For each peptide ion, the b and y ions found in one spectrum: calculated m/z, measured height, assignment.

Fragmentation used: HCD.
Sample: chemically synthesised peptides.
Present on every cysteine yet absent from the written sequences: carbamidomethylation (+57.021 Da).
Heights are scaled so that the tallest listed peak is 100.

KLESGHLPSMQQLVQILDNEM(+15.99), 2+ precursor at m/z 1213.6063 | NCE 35
```
> moz=166.053 relInt=28 label=y1
> moz=242.186 relInt=3 label=b2
> moz=295.096 relInt=15 label=y2
> moz=371.229 relInt=6 label=b3
> moz=409.139 relInt=14 label=y3
> moz=515.282 relInt=5 label=b5
> moz=524.166 relInt=12 label=y4
> moz=604.808 relInt=12 label=b11++
> moz=637.250 relInt=19 label=y5
> moz=652.341 relInt=26 label=b6
> moz=668.838 relInt=44 label=b12++
> moz=725.380 relInt=56 label=b13++
> moz=750.334 relInt=9 label=y6
> moz=765.425 relInt=100 label=b7
> moz=774.914 relInt=31 label=b14++
> moz=838.943 relInt=39 label=b15++
> moz=878.392 relInt=5 label=y7
> moz=895.485 relInt=21 label=b16++
> moz=949.510 relInt=5 label=b9
> moz=952.027 relInt=5 label=b17++
> moz=1080.551 relInt=12 label=b10
> moz=1208.609 relInt=15 label=b11
> moz=1336.668 relInt=9 label=b12
> moz=1449.752 relInt=10 label=b13
> moz=1548.820 relInt=6 label=b14
```

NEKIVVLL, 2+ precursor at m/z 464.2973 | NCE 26
```
> moz=132.102 relInt=60 label=y1
> moz=244.093 relInt=5 label=b2
> moz=245.186 relInt=45 label=y2
> moz=292.674 relInt=2 label=b5++
> moz=342.208 relInt=7 label=b6++
> moz=344.254 relInt=2 label=y3
> moz=372.188 relInt=4 label=b3
> moz=398.750 relInt=3 label=b7++
> moz=443.323 relInt=1 label=y4
> moz=485.272 relInt=12 label=b4
> moz=584.340 relInt=38 label=b5
> moz=683.409 relInt=100 label=b6
> moz=796.493 relInt=31 label=b7
> moz=813.544 relInt=1 label=y7
```

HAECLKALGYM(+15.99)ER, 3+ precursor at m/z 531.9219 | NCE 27
```
> moz=175.119 relInt=11 label=y1
> moz=209.103 relInt=25 label=b2
> moz=338.146 relInt=4 label=b3
> moz=370.181 relInt=7 label=b6++
> moz=392.687 relInt=7 label=y6++
> moz=405.700 relInt=74 label=b7++
> moz=428.205 relInt=2 label=y7++
> moz=451.197 relInt=3 label=y3
> moz=462.242 relInt=36 label=b8++
> moz=492.253 relInt=11 label=y8++
> moz=498.177 relInt=20 label=b4
> moz=611.261 relInt=63 label=b5
> moz=614.260 relInt=13 label=y4
> moz=628.810 relInt=11 label=y10++
> moz=671.282 relInt=100 label=y5
> moz=693.331 relInt=31 label=y11++
> moz=710.323 relInt=3 label=b12++
> moz=728.850 relInt=43 label=y12++
> moz=739.356 relInt=22 label=b6
> moz=784.366 relInt=57 label=y6
> moz=855.403 relInt=68 label=y7
> moz=983.498 relInt=3 label=y8
```

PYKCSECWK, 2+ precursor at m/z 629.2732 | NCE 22
```
> moz=147.113 relInt=27 label=y1
> moz=261.123 relInt=61 label=b2
> moz=389.218 relInt=32 label=b3
> moz=493.223 relInt=22 label=y3
> moz=499.215 relInt=100 label=y7++
> moz=580.747 relInt=83 label=y8++
> moz=869.328 relInt=89 label=y6
> moz=925.354 relInt=27 label=b7
> moz=997.423 relInt=70 label=y7
```

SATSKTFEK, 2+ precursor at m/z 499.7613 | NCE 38
```
> moz=147.113 relInt=100 label=y1
> moz=159.076 relInt=91 label=b2
> moz=260.124 relInt=14 label=b3
> moz=276.155 relInt=30 label=y2
> moz=370.203 relInt=23 label=y6++
> moz=420.727 relInt=33 label=y7++
> moz=423.224 relInt=49 label=y3
> moz=456.245 relInt=11 label=y8++
> moz=475.251 relInt=3 label=b5
> moz=524.271 relInt=83 label=y4
> moz=576.299 relInt=11 label=b6
> moz=652.366 relInt=43 label=y5
> moz=739.398 relInt=71 label=y6
> moz=840.446 relInt=61 label=y7
> moz=911.483 relInt=6 label=y8
```

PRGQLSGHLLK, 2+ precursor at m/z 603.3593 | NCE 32
```
> moz=147.113 relInt=15 label=y1
> moz=254.161 relInt=4 label=b2
> moz=260.197 relInt=23 label=y2
> moz=348.693 relInt=1 label=b7++
> moz=373.281 relInt=9 label=y3
> moz=417.222 relInt=100 label=b8++
> moz=439.241 relInt=1 label=b4
> moz=473.764 relInt=86 label=b9++
> moz=510.340 relInt=1 label=y4
> moz=530.307 relInt=30 label=b10++
> moz=552.325 relInt=2 label=b5
> moz=554.833 relInt=1 label=y10++
> moz=567.361 relInt=1 label=y5
> moz=639.357 relInt=2 label=b6
> moz=654.393 relInt=2 label=y6
> moz=696.379 relInt=13 label=b7
> moz=767.477 relInt=1 label=y7
> moz=833.438 relInt=23 label=b8
> moz=946.522 relInt=20 label=b9
> moz=952.557 relInt=5 label=y9
> moz=1059.606 relInt=4 label=b10
```